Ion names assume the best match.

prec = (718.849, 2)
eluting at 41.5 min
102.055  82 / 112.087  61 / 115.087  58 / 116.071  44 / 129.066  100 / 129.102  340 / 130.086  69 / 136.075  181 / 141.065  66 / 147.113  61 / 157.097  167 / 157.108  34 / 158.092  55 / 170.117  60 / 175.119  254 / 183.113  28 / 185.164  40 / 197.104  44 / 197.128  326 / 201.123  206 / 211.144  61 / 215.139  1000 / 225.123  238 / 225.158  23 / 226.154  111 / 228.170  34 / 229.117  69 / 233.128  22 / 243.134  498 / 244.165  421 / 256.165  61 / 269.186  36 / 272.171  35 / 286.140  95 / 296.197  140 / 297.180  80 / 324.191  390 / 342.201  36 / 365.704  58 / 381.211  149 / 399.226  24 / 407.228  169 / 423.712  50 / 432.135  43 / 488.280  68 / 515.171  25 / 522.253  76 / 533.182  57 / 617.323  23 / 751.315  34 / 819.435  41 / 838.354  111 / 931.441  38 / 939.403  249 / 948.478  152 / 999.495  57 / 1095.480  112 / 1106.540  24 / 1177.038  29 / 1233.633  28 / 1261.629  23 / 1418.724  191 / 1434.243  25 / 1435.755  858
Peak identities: y1 147.113, y2 244.165, y3 407.228, y4 522.253, y6 751.315, y7 838.354, y8 939.403, y10 1095.480, b2 243.134, b3 342.201, b4 399.226, y1-18 129.102, y1-17 130.086, y2-18 226.154, b2-18 225.123, b3-18 324.191, b4-18 381.211, a1 102.055, a2 215.139, internal VG 157.097, internal VT-18 183.113, internal VT 201.123, internal VGV 256.165, internal SNDD 432.135, imm. Y 136.075
What it could be:
#1 ELVGVTSNDDYPK [0.99]
PTMs: none
Chemical formula: C62H97N15O24
Share of listed intensity explained: 58%
Bond coverage: 10 of 12
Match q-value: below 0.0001
Measured neutral mass: 1435.683 Da
Order not fixed by the main ion series: E1-L2, N8-D9

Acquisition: Organism(s): Priestia megaterium NBRC 15308 = ATCC 14581. Sample conditions: strain: NBRC 15308 (ATCC 14581). The digest was prepared with trypsin. MS used: Q Exactive.